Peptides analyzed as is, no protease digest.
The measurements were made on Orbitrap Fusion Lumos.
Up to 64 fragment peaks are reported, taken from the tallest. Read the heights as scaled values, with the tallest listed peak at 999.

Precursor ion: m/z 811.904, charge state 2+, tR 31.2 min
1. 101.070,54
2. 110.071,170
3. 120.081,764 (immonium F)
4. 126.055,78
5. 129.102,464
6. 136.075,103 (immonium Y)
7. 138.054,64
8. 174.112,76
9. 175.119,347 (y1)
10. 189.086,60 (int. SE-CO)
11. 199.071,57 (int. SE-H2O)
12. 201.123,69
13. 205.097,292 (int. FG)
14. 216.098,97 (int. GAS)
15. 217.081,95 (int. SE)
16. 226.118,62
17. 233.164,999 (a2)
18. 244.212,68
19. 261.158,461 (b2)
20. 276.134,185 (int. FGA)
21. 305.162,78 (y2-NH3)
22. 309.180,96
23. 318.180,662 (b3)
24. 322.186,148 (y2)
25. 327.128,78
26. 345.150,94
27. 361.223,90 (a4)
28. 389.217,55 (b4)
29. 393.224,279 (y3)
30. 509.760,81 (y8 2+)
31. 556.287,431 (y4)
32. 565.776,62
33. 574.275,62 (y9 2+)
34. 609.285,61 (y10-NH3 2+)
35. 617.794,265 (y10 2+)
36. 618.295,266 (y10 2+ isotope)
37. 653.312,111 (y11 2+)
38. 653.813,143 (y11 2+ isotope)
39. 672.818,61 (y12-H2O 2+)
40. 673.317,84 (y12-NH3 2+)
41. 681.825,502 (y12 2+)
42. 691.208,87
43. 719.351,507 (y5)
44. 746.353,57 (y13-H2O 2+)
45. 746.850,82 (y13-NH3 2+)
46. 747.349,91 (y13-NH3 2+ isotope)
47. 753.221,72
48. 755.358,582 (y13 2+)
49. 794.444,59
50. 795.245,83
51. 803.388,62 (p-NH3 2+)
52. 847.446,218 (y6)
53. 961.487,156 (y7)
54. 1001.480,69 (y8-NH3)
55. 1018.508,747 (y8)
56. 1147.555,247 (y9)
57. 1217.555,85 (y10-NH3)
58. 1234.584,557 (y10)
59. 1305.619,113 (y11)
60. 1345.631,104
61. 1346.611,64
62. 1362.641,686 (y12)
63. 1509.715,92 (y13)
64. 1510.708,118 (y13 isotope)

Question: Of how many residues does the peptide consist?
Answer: Residue count: 14.

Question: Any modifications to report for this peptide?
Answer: No, none to report.

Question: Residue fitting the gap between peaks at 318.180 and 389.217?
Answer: The match is alanine (A): gap 71.037, residue mass 71.037.

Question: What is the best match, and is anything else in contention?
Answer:
1. IFGASEGNKYYAFR | very strong